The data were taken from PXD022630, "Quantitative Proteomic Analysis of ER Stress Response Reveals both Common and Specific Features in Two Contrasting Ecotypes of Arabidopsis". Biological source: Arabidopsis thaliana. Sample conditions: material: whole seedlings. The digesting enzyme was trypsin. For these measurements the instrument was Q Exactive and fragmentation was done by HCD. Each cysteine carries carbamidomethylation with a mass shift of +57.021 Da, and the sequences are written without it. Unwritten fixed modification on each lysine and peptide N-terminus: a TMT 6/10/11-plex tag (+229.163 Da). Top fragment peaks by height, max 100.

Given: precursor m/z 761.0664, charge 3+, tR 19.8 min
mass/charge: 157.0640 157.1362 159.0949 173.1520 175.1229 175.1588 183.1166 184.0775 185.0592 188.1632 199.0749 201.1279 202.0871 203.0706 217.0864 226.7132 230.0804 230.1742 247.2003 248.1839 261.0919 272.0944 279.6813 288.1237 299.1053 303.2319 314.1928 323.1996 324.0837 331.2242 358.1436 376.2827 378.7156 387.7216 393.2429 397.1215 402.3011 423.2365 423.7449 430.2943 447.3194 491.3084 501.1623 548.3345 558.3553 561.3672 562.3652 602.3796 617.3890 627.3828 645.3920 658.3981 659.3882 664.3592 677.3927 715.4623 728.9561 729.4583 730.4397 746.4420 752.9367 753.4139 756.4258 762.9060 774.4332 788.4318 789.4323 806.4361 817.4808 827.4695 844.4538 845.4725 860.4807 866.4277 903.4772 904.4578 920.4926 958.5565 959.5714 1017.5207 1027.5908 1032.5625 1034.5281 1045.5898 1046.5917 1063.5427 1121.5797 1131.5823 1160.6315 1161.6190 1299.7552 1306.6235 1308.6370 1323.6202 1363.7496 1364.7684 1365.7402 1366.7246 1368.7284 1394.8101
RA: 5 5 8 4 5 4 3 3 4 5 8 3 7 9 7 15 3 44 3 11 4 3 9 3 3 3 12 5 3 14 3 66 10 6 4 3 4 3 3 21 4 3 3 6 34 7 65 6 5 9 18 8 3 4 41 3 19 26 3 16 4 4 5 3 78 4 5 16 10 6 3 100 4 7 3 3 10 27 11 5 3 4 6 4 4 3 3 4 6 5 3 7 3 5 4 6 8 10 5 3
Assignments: imm(W) at 159.0949; IS-H2O internal at 183.1166; SN-H2O internal at 184.0775; SD-H2O internal at 185.0592; SE-H2O internal at 199.0749; IS internal at 201.1279; SN internal at 202.0871; SD internal at 203.0706; SE internal at 217.0864; intact tag at 230.1742; SEA internal at 288.1237; a1 at 303.2319; b1 at 331.2242; NNE internal at 358.1436; y1 at 376.2827; a2 at 402.3011; b2 at 430.2943; b3 at 558.3553; y2 at 562.3652; a4 at 617.3890; b4-H2O at 627.3828; b4 at 645.3920; y3-H2O at 659.3882; y3 at 677.3927; a5 at 746.4420; b5-H2O at 756.4258; b5 at 774.4332; y4-H2O at 788.4318; y4 at 806.4361; a6 at 817.4808; b6-H2O at 827.4695; b6 at 845.4725; y5 at 920.4926; b7 at 958.5565; b7 13C at 959.5714; b8-H2O at 1027.5908; y6 at 1034.5281; b8 at 1045.5898; b8 13C at 1046.5917; b9 at 1160.6315; b9 13C at 1161.6190; y9 at 1323.6202
Candidate: TVQSEAISDSNNEDWK
How sure: very high
Mods: only the fixed ones
Molecular formula: C91[13C]8H155N23[15N]2O36
Mass error: +21.8 ppm
Intensity explained: 69%
Cleavages seen: 15 of 15
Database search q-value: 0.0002
Stretches of unproven order: none